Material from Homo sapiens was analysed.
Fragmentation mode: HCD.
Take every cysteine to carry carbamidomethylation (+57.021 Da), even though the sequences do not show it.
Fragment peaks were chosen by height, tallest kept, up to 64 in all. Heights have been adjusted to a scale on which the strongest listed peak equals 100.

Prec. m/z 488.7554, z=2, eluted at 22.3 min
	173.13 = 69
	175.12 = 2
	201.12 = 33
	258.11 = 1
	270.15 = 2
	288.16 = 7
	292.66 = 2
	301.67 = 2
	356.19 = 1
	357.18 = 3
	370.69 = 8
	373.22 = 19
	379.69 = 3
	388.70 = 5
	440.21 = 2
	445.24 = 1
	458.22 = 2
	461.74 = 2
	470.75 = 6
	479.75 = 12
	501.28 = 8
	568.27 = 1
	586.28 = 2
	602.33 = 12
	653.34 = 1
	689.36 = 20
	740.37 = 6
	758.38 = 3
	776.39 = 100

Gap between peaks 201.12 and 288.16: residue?
A gap of 87.04 fits serine (S), residue mass 87.03.

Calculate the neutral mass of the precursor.
The value is 975.496 Da, the product of (m/z − 1.00728) and 2.

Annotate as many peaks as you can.
ion	m/z
y1	175.12
y3	373.22
y4	501.28
y5	602.33
y5++	301.67
y6	689.36
y7	776.39
y7++	388.70
y8++	445.24
b2	201.12
b3	288.16
y3-NH3	356.19
y5-H2O++	292.66
y7-H2O	758.38
y7-H2O++	379.69
b3-H2O	270.15
b4-H2O	357.18
b5-H2O	458.22
b6-H2O	586.28
a2	173.13
precursor-H2O++	479.75

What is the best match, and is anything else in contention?
SLSSTQPTR
Reliability: 99%
Not ruled out: -

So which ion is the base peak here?
The ion y7 accounts for m/z 776.39: the last 7 residues (SSTQPTR), charge 1+.

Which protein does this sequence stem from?
Rabenosyn-5 (RBSN, Q9H1K0), residues 590 to 598.